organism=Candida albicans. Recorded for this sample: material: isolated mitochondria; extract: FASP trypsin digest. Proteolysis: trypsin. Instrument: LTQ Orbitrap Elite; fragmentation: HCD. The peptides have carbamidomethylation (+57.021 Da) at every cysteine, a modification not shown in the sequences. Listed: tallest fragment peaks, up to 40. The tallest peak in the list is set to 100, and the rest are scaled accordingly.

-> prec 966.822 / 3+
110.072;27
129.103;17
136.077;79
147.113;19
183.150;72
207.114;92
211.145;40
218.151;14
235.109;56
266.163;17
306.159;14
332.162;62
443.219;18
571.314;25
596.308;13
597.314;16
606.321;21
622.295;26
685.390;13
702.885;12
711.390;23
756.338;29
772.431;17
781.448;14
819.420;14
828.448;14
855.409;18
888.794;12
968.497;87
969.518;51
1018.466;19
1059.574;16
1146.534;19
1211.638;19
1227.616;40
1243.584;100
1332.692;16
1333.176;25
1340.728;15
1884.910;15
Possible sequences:
  AYPLPAHHKPNLTNTPGAYVCYNTAK (very likely)
Formula: C131H196N36O37S
Monoisotopic mass: 2897.4283 Da
Backbone bonds with an ion: 11 of 25
Protein: NADH dehydrogenase [ubiquinone] 1 alpha subcomplex subunit (CAALFM_C302190CA, Q5AJG7)
Observed mass: 2897.444 Da
Residues whose order the peaks leave open: A1-Y2, P5-T15, G17-A18, Y22-T24
Fragment ions: y1 (147.113); y2 (218.151); y5 (596.308); y6 (756.338); y7 (855.409); y8 (1018.466); y10 (1146.534); y11 (1243.584); y11^2+ (622.295); y22^2+ (1227.616); y24^3+ (888.794); b2 (235.109); b3 (332.162); b15^2+ (828.448); y1-H2O (129.103); a2 (207.114); internal PL-CO (183.150); internal PL (211.145); internal HK (266.163); internal PAH (306.159); internal PAHH (443.219); internal PAHHK (571.314); immonium H (110.072); immonium Y (136.077)